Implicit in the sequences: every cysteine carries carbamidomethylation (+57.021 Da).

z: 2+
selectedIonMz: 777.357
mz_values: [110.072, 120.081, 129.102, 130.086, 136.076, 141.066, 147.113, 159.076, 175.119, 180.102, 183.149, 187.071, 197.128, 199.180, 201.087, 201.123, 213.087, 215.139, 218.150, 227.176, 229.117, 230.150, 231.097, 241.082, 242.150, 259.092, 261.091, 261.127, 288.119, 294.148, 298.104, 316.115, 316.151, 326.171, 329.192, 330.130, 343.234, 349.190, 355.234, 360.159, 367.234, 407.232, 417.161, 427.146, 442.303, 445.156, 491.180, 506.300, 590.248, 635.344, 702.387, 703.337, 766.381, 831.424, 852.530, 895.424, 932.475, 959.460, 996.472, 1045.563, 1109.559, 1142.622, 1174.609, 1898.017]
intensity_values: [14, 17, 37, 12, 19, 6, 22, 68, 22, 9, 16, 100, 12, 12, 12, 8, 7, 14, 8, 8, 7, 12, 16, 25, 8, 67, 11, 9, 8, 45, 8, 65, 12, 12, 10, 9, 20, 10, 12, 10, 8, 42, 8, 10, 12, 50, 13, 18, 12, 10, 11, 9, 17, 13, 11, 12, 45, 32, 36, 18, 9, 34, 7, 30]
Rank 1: DAEEITEMEVLM(ox)K (very strong)
PTMs: oxidation on M12
Molecular formula: C64H108N14O26S2
Monoisotopic mass: 1552.7001 Da
Backbone bonds with an ion: 11 of 12
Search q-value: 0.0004
Precursor neutral mass: 1552.699 Da
Order not shown by the fragments: D1-A2
Peak annotations:
129.102: y1-H2O
130.086: y1-NH3
147.113: y1
159.076: a2
187.071: b2
197.128: internal IT-H2O
201.087: internal AE
201.123: internal EV-CO
213.087: internal TE-H2O
215.139: internal IT
229.117: internal EV
230.150: y2-CH4SO
231.097: internal TE
241.082: internal EE-H2O
259.092: internal EE
261.091: internal EM
261.127: internal LM(ox)
288.119: a3
294.148: y2
298.104: b3-H2O
316.115: b3
330.130: internal AEE
343.234: y3-CH4SO
360.159: internal MEV
407.232: y3
417.161: a4
427.146: b4-H2O
442.303: y4-CH4SO
445.156: b4
491.180: internal TEME
506.300: y4
635.344: y5
702.387: y6-CH4SO
766.381: y6
831.424: y7-CH4SO
895.424: y7
932.475: y8-CH4SO
996.472: y8
1045.563: y9-CH4SO
1109.559: y9
1174.609: y10-CH4SO

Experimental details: Species listed for the study: Spodoptera frugiperda and Trichoplusia ni. Sample details: strain: Sf21; material: cells; extract: tryptic peptides, high pH reversed-phase prefractionated; method: MaxQuant Andromeda peak list, HCD FTMS. The proteins had been digested by trypsin. These are deconvoluted peaks, so an ion of higher charge, the precursor included, can appear at its 1+ m/z.